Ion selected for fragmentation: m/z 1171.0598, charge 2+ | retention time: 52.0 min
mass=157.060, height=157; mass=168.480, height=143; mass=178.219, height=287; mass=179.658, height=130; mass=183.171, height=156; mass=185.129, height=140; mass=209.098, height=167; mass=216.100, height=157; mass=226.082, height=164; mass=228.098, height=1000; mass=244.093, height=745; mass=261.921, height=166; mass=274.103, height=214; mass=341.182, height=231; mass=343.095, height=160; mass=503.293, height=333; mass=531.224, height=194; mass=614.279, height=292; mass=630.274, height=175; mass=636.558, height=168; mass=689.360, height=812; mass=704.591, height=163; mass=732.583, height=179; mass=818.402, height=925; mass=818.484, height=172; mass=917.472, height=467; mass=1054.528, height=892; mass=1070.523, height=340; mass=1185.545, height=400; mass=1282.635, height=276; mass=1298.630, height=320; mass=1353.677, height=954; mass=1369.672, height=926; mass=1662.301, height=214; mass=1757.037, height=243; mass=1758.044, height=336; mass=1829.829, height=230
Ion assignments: 228.098: b2, 1353.677: y12, 818.402: y7, 1054.528: y9, 689.360: y6, 917.472: y8, 503.293: y4, 614.279: b6, 1282.635: y11, 341.182: b3, 274.103: int TGD, 216.100: int TN, 185.129: int IA
Match: [Delta:H(2)C(2)]-SNITGDM[Oxidation]NIAIDHVEGELTNR 45%; [Delta:H(2)C(2)]-SNITGDMNIAIDH[Oxidation]VEGELTNR 35%
Too few site-determining ions to place the modification firmly.
Neutral mass: 2340.105 Da

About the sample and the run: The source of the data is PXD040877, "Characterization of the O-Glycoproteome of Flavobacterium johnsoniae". Sample from Flavobacterium johnsoniae UW101. Experimental condition: strain: UW101; extract: SDS-PAGE gel bands, trypsin digest. Peptides were generated by digestion with trypsin. The mass spectrometer used for acquisition was Orbitrap Fusion Lumos.